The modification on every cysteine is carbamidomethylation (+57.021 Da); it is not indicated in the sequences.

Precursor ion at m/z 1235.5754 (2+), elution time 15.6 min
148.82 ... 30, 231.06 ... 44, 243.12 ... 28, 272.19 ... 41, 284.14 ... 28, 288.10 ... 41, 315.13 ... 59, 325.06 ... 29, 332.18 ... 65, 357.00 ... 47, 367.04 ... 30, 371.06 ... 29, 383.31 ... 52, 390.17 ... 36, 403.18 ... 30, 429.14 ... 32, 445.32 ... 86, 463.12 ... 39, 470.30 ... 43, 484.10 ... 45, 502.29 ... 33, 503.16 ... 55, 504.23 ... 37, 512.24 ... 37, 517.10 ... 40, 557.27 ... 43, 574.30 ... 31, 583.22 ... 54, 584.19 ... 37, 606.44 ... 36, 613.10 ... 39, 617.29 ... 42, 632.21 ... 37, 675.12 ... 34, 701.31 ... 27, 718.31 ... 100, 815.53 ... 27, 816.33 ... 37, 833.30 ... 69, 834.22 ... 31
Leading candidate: VTETGLEYLEWMGQDTGDLNAK - possible, 60% or anything else - possible, 40%
Observed mass: 2469.136 Da
Explained peaks: y7 at 718.31; y4 at 445.32; y8 at 833.30; y3 at 332.18; y6 at 617.29; y8 iso1 at 834.22; y7-NH3 at 701.31

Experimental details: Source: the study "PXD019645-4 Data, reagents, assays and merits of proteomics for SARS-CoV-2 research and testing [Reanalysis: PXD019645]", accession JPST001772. The protease here was trypsin. Which instrument? Orbitrap Fusion Lumos. Fragment m/z values are accurate only to about 0.5.